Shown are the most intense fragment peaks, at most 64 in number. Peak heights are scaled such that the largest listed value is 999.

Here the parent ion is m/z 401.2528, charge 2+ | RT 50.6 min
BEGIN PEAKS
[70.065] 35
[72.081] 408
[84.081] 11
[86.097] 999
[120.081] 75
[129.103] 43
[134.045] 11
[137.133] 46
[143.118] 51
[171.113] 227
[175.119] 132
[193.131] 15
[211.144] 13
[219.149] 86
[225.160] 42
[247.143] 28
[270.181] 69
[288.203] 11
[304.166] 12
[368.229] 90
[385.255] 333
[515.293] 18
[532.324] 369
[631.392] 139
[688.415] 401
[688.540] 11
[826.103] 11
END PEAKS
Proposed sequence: IGVFPLR, confident
Modifications: none; Molecular formula: C39H64N10O8; Calculated mass: 800.4909 Da; Intensity explained: 95%; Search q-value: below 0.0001; Precursor neutral mass: 800.491 Da
Peaks accounted for:
ion	m/z
imm. P	70.065
imm. V	72.081
imm. L/I	86.097
imm. F	120.081
a2	143.118
b2	171.113
y1	175.119
internal PL	211.144
internal VF-CO	219.149
internal VF	247.143
b3	270.181
y2	288.203
internal GVF	304.166
y3-NH3	368.229
y3	385.255
y4-NH3	515.293
y4	532.324
y5	631.392
y6	688.415

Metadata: Sample organism: Sordaria macrospora. Sample details: strain: R19027 (wild type); genotype: wild type; genome: PRJNA391581; material: mycelium; time: 7 days; medium: BMM liquid medium; method: trypsin digestion, pH 8. Digestion was done with trypsin.